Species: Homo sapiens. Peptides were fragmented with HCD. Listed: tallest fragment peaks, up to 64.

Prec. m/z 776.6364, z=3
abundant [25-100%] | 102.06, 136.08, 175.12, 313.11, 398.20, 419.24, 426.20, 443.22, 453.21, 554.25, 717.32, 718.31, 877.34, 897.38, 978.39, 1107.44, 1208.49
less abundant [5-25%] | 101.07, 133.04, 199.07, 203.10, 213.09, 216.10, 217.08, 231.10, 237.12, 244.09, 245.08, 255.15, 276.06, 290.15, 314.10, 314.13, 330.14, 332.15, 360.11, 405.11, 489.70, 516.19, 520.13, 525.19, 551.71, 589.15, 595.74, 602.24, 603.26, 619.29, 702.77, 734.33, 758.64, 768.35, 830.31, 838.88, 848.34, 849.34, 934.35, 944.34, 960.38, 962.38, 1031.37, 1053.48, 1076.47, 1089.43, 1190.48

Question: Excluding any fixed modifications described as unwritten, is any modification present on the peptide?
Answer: Yes, the peptide is modified: carbamidomethylation on C5 and carbamidomethylation on C14.

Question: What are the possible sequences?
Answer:
  QSNIC(cam)DEDSATETC(cam)YTYDR [99%]

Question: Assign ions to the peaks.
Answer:
a1: 101.07
immonium E: 102.06
immonium C(cam): 133.04
immonium Y: 136.08
y1: 175.12
b2-NH3: 199.07
int. TE-CO: 203.10
int. TE-H2O: 213.09
b2: 216.10
int. DE-CO: 217.08
int. TE: 231.10
int. DE: 245.08
int. C(cam)D: 276.06
y2: 290.15
b3-NH3: 313.11
int. TET-H2O: 314.13
b3: 330.14
int. TET: 332.15
int. DED: 360.11
int. C(cam)DE: 405.11
b4-NH3: 426.20
b4: 443.22
y3: 453.21
y7++: 489.70
int. C(cam)DED: 520.13
y4: 554.25
y9-H2O++: 595.74
b5: 603.26
y5: 717.32
b7-NH3: 830.31
y6: 877.34
y15-H2O++: 934.35
b8-H2O: 944.34
y7-H2O: 960.38
y7: 978.39
b9-H2O: 1031.37
y8-H2O: 1089.43
y8: 1107.44
y9-H2O: 1190.48
y9: 1208.49